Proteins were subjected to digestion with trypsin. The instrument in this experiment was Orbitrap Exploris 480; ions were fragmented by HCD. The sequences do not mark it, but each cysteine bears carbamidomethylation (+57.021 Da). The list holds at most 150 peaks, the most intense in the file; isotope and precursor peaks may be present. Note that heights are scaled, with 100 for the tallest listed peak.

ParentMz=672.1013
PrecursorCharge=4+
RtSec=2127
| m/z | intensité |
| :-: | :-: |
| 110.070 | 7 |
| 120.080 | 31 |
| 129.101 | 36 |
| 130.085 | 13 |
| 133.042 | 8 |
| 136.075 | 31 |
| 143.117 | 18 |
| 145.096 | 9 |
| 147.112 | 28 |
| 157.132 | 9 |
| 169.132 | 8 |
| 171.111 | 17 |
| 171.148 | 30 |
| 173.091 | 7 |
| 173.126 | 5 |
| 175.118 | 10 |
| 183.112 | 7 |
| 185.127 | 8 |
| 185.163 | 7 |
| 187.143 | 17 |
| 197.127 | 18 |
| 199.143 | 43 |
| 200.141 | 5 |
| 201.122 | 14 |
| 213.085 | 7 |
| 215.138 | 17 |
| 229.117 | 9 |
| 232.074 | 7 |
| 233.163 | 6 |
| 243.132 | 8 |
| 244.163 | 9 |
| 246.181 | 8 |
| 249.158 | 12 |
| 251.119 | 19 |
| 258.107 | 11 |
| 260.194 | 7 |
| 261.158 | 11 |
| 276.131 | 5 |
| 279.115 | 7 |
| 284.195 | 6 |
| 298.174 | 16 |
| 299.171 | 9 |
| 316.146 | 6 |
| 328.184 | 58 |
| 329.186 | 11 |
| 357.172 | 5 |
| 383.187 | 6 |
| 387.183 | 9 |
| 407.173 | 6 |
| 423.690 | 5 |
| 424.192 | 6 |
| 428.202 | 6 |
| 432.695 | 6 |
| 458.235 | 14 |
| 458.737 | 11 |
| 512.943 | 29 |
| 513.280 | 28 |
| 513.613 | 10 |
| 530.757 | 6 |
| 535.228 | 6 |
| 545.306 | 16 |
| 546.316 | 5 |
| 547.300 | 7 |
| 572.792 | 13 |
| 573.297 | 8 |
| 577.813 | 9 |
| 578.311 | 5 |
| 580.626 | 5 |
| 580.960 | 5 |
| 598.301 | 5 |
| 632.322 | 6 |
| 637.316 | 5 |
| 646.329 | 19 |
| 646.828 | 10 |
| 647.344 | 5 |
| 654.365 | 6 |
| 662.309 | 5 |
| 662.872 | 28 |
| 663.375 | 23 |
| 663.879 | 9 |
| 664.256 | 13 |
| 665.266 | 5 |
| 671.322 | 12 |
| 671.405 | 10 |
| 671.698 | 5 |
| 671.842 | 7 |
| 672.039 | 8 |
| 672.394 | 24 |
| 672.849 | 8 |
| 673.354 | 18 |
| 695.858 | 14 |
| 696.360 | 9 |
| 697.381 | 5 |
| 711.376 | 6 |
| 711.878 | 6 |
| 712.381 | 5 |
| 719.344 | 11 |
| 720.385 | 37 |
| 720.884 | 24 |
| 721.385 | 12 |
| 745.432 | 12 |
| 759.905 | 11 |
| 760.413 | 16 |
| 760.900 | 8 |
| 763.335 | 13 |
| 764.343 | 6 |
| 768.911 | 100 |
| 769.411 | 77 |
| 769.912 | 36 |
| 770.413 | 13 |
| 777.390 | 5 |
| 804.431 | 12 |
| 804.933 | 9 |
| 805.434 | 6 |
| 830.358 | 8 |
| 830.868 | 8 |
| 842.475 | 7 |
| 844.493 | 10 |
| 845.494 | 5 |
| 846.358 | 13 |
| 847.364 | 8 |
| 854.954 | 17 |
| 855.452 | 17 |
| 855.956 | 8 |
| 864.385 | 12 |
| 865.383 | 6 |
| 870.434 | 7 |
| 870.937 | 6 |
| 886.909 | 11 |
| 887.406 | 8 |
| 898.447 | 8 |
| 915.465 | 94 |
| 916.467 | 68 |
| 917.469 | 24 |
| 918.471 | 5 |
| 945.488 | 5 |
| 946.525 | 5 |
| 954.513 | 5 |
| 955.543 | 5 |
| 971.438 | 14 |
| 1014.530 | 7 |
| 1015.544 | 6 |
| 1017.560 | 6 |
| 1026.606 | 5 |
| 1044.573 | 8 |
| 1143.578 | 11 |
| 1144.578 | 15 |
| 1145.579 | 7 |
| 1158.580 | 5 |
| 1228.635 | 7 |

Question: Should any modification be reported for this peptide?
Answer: Yes, report deamidation on N12.

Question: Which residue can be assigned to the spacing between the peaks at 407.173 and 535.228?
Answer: They sit 128.055 apart, and that matches glutamine (Q) (residue mass 128.059).

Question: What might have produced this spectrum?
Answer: MFQQEVTITAPN[Deamidated]GLHTRPAAQFVK, 99%

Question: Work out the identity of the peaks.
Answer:
110.07  imm. H
120.08  imm. F
129.10  y1-H2O
130.09  y1-NH3
147.11  y1
197.13  y3(2+)
246.18  y2
251.12  a2
261.16  y4(2+)
279.12  b2
357.17  int QEV
383.19  int PN[Deamidated]GL
407.17  b3
512.94  y14(3+)
513.28  y14(3+) iso1
513.61  y14(3+) iso2
535.23  b4
654.37  y12-NH3(2+)
662.87  y12(2+)
663.38  y12(2+) iso1
663.88  y12(2+) iso2
711.38  y13-H2O(2+)
711.88  y13-H2O(2+) iso1
712.38  y13-H2O(2+) iso2
720.39  y13(2+)
720.88  y13(2+) iso1
721.39  y13(2+) iso2
759.91  y14-H2O(2+)
760.41  y14-H2O(2+) iso1
763.34  b6
764.34  b6 iso1
768.91  y14(2+)
769.41  y14(2+) iso1
769.91  y14(2+) iso2
770.41  y14(2+) iso3
804.43  y15(2+)
804.93  y15(2+) iso1
805.43  y15(2+) iso2
854.95  y16(2+)
855.45  y16(2+) iso1
855.96  y16(2+) iso2
864.39  b7
865.38  b7 iso1

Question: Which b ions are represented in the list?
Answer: b2, b3, b4, b6 and b7.

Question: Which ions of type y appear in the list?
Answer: y1, y2, y3, y4, y12, y13, y14, y15 and y16.

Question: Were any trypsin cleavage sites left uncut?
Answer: Count: 0.